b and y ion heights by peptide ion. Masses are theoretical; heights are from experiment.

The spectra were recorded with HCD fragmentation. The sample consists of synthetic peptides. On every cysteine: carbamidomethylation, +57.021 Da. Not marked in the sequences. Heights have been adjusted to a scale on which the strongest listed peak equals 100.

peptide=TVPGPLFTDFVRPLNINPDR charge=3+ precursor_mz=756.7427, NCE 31
175.119:20% = y1|201.123:17% = b2|387.199:1% = y3|501.242:1% = y4|547.807:2% = y9^2+|597.341:3% = y10^2+|614.326:1% = y5|670.875:30% = y11^2+|728.389:22% = y12^2+|770.930:1% = b14^2+|
778.913:63% = y13^2+|841.453:2% = y7|852.447:92% = y14^2+|908.989:29% = y15^2+|938.505:7% = y8|957.515:37% = y16^2+|986.026:76% = y17^2+|1034.552:100% = y18^2+

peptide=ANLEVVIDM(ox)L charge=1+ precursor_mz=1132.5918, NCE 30
186.087:18% = b2|279.137:22% = y2|299.171:39% = b3|394.164:35% = y3|428.214:81% = b4|507.248:12% = y4|527.282:100% = b5|606.317:20% = y5|626.351:51% = b6|739.435:8% = b7

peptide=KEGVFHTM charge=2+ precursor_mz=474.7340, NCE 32
150.058:40% = y1|251.106:100% = y2|258.145:21% = b2|315.166:5% = b3|349.685:67% = b6^2+|388.165:70% = y3|400.208:51% = b7^2+|414.235:12% = b4|535.233:26% = y4|561.303:74% = b5|
634.302:5% = y5|691.323:70% = y6|698.362:70% = b6|799.410:2% = b7|820.366:60% = y7

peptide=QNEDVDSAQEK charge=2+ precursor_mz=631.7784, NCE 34
147.113:22% = y1|243.109:8% = b2|276.155:28% = y2|404.214:13% = y3|475.251:22% = y4|562.283:60% = y5|677.310:100% = y6|776.378:38% = y7|891.405:32% = y8|1020.448:24% = y9